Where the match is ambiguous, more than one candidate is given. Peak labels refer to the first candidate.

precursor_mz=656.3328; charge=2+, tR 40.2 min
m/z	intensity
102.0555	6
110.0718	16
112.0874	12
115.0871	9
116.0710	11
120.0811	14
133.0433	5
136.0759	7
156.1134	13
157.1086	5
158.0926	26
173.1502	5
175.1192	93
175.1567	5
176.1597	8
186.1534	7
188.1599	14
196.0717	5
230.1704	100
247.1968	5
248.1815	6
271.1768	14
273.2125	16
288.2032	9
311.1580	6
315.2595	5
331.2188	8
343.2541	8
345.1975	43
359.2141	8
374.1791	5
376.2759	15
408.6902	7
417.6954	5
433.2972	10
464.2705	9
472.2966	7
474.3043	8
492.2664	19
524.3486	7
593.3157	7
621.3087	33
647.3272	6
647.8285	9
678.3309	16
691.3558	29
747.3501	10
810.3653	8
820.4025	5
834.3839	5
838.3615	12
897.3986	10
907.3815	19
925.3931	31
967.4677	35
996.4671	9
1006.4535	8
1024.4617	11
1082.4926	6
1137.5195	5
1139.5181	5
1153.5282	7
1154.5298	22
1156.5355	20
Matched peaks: 175.12 y1 +R, 288.20 y2 +L, 474.30 y4 +SV, 691.36 y6 +GC[Carbamidomethyl], 820.40 y7 +E, 967.47 y8 +F, 345.20 b1 +[TMT6plex]-D, 492.27 b2 +F, 621.31 b3 +E, 678.33 b4 +G, 838.36 b5 +C[Carbamidomethyl], 925.39 b6 +S, 1024.46 b7 +V, 157.11 y1-H2O, 158.09 y1-NH3, 271.18 y2-NH3, 907.38 b6-H2O, 1006.45 b7-H2O, 464.27 a2, 593.32 a3, 810.37 a5, 897.40 a6, 996.47 a7, 647.33 precursor-H2O 2+, 102.06 immonium E, 112.09 immonium R-NH3, 120.08 immonium F, 133.04 immonium C(cam), 230.17 intact tag, 647.83 precursor-H2O 2+ isotope
Match: [TMT6plex]-DFEGC[Carbamidomethyl]SVLR 99%
Elemental formula: C53[13C]4H91N14[15N]O18S
Calculated monoisotopic mass: 1310.6492 Da
Error: +1.4 ppm
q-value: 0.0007
Observed mass: 1310.651 Da

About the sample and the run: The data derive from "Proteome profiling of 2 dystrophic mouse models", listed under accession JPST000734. The origin of the sample is Mus musculus. Sample details: strain: C57BL/6 background; material: tibialis anterior muscle; health: mixed: healthy and Duchenne muscular dystrophy models; time: 16 weeks of age; multiplexed genotypes: wild type, mdx, mdx52 (3 mice each); fraction: IEF fraction 35. The enzyme used for digestion was trypsin. Spectra were acquired by HCD fragmentation; the instrument was Q Exactive.